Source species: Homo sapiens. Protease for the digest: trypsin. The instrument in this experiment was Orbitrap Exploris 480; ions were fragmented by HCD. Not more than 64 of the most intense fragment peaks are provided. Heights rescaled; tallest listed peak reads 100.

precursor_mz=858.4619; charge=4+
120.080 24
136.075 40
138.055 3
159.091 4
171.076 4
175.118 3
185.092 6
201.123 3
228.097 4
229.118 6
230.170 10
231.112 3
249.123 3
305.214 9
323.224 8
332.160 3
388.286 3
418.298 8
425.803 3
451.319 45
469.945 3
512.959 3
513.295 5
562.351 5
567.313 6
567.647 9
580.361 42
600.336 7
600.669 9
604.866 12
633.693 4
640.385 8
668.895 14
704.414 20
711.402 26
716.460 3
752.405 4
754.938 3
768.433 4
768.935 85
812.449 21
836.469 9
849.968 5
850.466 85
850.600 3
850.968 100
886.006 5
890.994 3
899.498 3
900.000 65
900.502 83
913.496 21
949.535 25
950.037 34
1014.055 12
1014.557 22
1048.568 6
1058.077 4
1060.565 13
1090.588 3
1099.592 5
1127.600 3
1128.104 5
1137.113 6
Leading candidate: [TMTpro]-IK[TMTpro]WGDAGAEYVVESTGVFTTMEK[TMTpro]
Estimated probability: 0.99
Chemical formula: C137[13C]21H247N29[15N]6O46S
Precursor error: -3.7 ppm
Share of listed intensity explained: 86%
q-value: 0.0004
From protein: Glyceraldehyde-3-phosphate dehydrogenase (GAPDH, P04406)
Position in protein: 85-107
Organism: Homo sapiens
Observed mass: 3429.818 Da
Labelled peaks: 120.080 imm F | 136.075 imm Y | 159.091 imm W | 201.123 internal-VE-CO | 229.118 internal-VE | 231.112 internal-FT-H2O | 249.123 internal-FT | 305.214 tag ion | 418.298 b1 | 425.803 b2^2+ | 451.319 y1 | 562.351 y2-H2O | 580.361 y2 | 604.866 b5^2+ | 640.385 b6^2+ | 668.895 b7^2+ | 704.414 b8^2+ | 711.402 y3 | 768.935 b9^2+ | 812.449 y4 | 850.466 b10^2+ | 850.600 b2 | 850.968 b10^2+ 13C | 890.994 b11-H2O^2+ | 900.000 b11^2+ | 900.502 b11^2+ 13C | 913.496 y5 | 949.535 b12^2+ | 950.037 b12^2+ 13C | 1014.055 b13^2+ | 1014.557 b13^2+ 13C | 1048.568 b14-H2O^2+ | 1060.565 y6 | 1099.592 b15-NH3^2+ | 1127.600 b16-H2O^2+ | 1128.104 b16-H2O^2+ 13C